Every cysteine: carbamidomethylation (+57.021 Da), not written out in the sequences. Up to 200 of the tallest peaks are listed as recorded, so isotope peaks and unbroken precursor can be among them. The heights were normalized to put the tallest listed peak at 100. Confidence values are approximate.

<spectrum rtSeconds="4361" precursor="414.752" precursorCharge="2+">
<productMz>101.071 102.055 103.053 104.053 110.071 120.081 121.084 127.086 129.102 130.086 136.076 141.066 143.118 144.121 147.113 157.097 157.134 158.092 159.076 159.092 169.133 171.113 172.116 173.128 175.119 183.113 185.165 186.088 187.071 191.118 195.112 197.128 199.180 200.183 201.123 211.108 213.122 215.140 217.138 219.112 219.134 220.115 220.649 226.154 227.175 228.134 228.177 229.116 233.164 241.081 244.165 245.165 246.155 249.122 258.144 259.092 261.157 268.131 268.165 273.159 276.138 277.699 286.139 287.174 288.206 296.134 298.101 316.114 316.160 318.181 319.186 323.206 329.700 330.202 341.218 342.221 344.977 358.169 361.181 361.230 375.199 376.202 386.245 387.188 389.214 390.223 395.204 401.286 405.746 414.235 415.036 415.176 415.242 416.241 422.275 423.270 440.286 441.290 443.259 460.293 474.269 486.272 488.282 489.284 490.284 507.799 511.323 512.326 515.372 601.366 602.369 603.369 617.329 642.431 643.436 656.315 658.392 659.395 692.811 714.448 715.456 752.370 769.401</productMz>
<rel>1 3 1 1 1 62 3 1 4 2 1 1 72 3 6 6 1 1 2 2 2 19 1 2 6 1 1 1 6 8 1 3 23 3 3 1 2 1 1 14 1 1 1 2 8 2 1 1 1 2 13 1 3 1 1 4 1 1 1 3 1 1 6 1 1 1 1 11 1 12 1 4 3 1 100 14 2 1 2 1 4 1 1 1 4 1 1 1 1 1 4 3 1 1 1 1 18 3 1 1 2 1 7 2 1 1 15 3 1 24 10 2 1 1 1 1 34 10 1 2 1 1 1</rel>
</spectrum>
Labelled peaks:
mz,ion
147.113,y1
244.165,y2
341.218,y3
440.286,y4
220.649,y4(2+)
511.323,y5
658.392,y6
329.700,y6(2+)
386.245,y7(2+)
171.113,b2
318.181,b3
389.214,b4
488.282,b5
129.102,y1-H2O
130.086,y1-NH3
226.154,y2-H2O
323.206,y3-H2O
422.275,y4-H2O
143.118,a2
460.293,a5
405.746,p-H2O(2+)
169.133,internal VP-CO
191.118,internal FA-CO
195.112,internal PP
197.128,internal VP
219.112,internal FA
233.164,internal LF-CO
261.157,internal LF
268.165,internal AVP
120.081,imm F
121.084,imm F 13C
144.121,a2 13C
172.116,b2 13C
220.115,internal FA 13C
319.186,b3 13C
330.202,y6(2+) 13C
342.221,y3 13C
441.290,y4 13C
489.284,b5 13C
490.284,b5 13C2
512.326,y5 13C
659.395,y6 13C
Proposed sequence: GLFAVPPK (confident)
Monoisotopic mass: 827.4905 Da; Matched intensity: 70%; Measured neutral mass: 827.489 Da; Residues whose order the peaks leave open: none
Probable co-eluting peptide: ASHVFNLLDAR, 3+, precursor 414.89. Ions: b2 159.076, y1 175.119, y2 246.155, b3 296.134, y3 361.181, b4 395.204, y4 474.269, b6 656.315, b7 769.401

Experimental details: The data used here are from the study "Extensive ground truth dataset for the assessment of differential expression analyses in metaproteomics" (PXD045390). Enzyme used for proteolysis: trypsin. Fragmentation: HCD; instrument: Orbitrap Exploris 480.